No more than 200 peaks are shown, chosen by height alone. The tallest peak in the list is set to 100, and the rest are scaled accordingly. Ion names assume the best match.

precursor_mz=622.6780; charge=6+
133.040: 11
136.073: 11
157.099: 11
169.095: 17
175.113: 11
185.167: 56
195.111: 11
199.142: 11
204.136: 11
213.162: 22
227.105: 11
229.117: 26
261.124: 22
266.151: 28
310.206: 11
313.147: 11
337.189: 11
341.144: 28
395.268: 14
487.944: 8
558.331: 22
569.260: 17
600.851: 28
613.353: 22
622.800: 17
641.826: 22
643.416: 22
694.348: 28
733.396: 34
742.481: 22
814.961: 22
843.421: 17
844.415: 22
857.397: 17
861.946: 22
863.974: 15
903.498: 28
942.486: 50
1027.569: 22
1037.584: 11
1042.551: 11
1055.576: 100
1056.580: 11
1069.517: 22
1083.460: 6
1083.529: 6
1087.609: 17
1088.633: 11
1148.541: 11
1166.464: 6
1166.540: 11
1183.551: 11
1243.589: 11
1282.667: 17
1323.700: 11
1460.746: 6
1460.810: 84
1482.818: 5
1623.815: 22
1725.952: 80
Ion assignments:
b10: 1055.576
y13: 1460.810
y16: 1725.952
a2: 185.167
b9: 942.486
y6: 733.396
APP internal: 266.151
PEN internal: 341.144
y11++: 600.851
y8: 903.498
DL internal: 229.117
b2: 213.162
PY internal: 261.124
PYLAL internal: 558.331
y15++: 814.961
b16++: 861.946
b15: 1623.815
AP internal: 169.095
PENVE internal: 569.260
y10: 1087.609
immonium Y: 136.073
PP internal: 195.111
VV internal: 199.142
APPA internal: 337.189
b10 isotope: 1056.580
Candidate: IVDGLNKSDLPENVEVVIAPPAPYLALAVSENKQK, 0.90
Molecular formula: C168H276N42O53; Calculated mass: 3730.0193 Da; Mass error: +1.4 ppm

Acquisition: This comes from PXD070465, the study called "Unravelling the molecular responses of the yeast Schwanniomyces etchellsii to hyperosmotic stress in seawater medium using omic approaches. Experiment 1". Digestion was done with trypsin. Spectra from TripleTOF 6600+.